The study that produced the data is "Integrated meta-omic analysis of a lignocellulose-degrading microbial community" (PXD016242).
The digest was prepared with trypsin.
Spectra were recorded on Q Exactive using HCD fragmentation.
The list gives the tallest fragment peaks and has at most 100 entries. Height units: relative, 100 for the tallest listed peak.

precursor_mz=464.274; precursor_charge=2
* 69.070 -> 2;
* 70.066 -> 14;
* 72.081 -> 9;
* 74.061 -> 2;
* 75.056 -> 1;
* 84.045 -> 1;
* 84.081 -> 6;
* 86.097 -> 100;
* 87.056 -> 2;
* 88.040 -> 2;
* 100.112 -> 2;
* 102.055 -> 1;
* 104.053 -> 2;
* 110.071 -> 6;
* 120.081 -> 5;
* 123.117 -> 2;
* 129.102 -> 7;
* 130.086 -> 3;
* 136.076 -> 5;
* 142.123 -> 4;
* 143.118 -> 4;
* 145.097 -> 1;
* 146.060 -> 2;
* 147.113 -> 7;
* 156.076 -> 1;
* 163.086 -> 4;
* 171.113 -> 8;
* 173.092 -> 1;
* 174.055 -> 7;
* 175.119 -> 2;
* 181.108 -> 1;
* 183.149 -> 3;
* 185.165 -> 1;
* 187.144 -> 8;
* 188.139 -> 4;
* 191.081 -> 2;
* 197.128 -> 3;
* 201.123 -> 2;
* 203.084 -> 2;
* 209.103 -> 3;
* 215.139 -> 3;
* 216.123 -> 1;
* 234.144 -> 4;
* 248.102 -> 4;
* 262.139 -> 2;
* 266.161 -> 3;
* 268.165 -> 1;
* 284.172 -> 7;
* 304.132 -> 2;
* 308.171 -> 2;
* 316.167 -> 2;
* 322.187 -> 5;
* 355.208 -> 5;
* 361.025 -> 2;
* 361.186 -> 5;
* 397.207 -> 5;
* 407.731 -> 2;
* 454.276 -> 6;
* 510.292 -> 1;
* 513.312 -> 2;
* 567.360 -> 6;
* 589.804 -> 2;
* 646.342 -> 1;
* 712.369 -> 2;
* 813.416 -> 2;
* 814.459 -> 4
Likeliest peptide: LGW[Trp->Kynurenin]IVAHK
P(correct): 0.90
Competing matches: none found
Modifications: oxidation to kynurenine on W3; Monoisotopic mass: 926.5338 Da; Share of listed intensity explained: 61%; Protein match: Aminotransferase, class I (COPRO5265_0556, B5Y814); Residues: 252-259
Ion assignments: imm(L/I) 86.097, imm(V) 72.081, b2 171.113, y2 284.172, y1-H2O 129.102, y1 147.113, imm(K-NH3) 84.081, y4 454.276, imm(H) 110.071, y5 567.360, b3 361.186, y3 355.208, a2 143.118, internal GW[Trp->Kynurenin] 248.102, y7 814.459, internal AH 209.103, y2-H2O 266.161, y1-NH3 130.086, internal VAH 308.171, y7^2 407.731, internal AH-CO 181.108